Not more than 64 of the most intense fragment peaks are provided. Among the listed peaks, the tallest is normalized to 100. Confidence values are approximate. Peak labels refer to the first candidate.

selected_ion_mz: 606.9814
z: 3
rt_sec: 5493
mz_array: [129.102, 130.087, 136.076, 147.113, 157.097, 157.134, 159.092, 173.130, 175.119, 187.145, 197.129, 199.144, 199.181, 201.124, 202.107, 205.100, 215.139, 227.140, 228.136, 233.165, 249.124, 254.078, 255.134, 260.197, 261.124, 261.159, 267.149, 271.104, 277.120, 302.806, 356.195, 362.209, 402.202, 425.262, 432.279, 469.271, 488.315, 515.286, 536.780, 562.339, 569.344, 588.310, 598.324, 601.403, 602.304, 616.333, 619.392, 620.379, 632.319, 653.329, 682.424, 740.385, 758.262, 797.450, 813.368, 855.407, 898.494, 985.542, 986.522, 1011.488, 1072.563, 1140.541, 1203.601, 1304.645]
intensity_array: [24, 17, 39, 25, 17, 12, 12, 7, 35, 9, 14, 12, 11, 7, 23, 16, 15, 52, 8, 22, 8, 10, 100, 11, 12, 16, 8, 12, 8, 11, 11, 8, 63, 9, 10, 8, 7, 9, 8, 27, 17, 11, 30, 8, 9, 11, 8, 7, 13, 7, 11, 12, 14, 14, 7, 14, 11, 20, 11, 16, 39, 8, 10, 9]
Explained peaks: 147.113 y1 +K, 260.197 y2 +L, 432.279 y4 +TA, 569.344 y5 +H, 682.424 y6 +L, 797.450 y7 +D, 898.494 y8 +T, 1072.563 y10 +SS, 536.780 y10++, 1203.601 y11 +M, 602.304 y11++, 1304.645 y12 +T, 255.134 b2 +[Delta:H(2)C(2)]-LD, 402.202 b3 +F, 515.286 b4 +L, 616.333 b5 +T, 129.102 y1-H2O, 130.087 y1-NH3, 598.324 b5-H2O, 227.140 a2, 187.145 internal LT-CO, 197.129 internal LT-H2O, 215.139 internal LT, 233.165 internal FL-CO, 261.159 internal FL, 362.209 internal FLT
Putative peptide: [Delta:H(2)C(2)]-LDFLTMSSTDLHTALK
Confidence in the match: 85%
Calculated monoisotopic mass: 1817.9233 Da | Precursor mass error: -0.5 ppm | Explained intensity: 54% | Cleavages seen: 12 of 15 | Protein: UDP-glucuronosyltransferase (Ugt2b34, Q8K154) | Position in protein: 418-433 | Organism: Mus musculus | Precursor neutral mass: 1817.922 Da | Order not fixed by the main ion series: L1-D2, T13-A14

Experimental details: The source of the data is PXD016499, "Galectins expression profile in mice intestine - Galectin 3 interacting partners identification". Biological source: Mus musculus. Recorded for this sample: strain: C57BL/6; material: jejunum enterocytes. Protease: trypsin. How were the ions fragmented? By HCD.